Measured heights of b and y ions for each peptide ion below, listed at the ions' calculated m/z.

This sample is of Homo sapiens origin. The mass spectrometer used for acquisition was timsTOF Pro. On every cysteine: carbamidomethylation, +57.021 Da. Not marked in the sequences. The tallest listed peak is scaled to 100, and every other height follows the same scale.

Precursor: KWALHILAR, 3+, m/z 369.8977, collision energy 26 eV
246.156 59 y2
305.195 68 y5(2+)
359.240 86 y3
386.219 22 b3
397.256 42 y7(2+)
472.324 100 y4
609.383 66 y5
636.362 12 b5
722.467 28 y6
793.504 27 y7

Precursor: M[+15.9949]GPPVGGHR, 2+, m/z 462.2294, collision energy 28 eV
205.064 43 b2
302.117 36 b3
312.178 33 y2
426.221 44 y4
498.238 16 b5
525.289 62 y5
622.342 100 y6
719.395 59 y7
776.416 29 y8

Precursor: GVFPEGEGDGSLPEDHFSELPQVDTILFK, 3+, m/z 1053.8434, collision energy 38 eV
304.166 90 b3
716.325 67 b7
736.424 45 y6
894.962 34 y15(2+)
1050.463 13 b20(2+)
1098.990 71 b21(2+)
1145.511 65 b12
1222.603 24 y22(2+)
1315.635 21 y24(2+)
1389.762 11 y12
1428.682 100 y26(2+)

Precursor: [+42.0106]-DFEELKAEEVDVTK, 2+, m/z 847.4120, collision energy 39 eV
248.160 50 y2
305.113 62 b2
347.229 62 y3
434.156 72 b3
462.256 56 y4
561.324 50 y5
563.198 100 b4
676.282 53 b5
690.367 50 y6
804.377 61 b6
819.409 41 y7
875.415 11 b7
890.447 45 y8
1018.542 20 y9
1131.626 29 y10
1133.500 20 b9
1260.668 24 y11
1347.595 73 b11
1389.711 9 y12
1446.663 38 b12
1547.711 10 b13

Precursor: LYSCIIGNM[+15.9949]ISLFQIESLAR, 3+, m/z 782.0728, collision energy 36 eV
277.155 32 b2
359.240 25 y3
446.272 100 y4
482.267 67 y8(2+)
524.217 60 b4
575.315 64 y5
582.325 47 y10(2+)
637.301 66 b5
638.867 74 y11(2+)
688.399 87 y6
750.385 45 b6
769.406 27 y13(2+)
807.407 8 b7
816.457 64 y7
854.459 76 y15(2+)
921.450 24 b8
963.526 96 y8
991.016 44 y17(2+)
1068.485 29 b9
1076.610 10 y9
1163.642 39 y10
1181.569 33 b10
1381.685 19 b12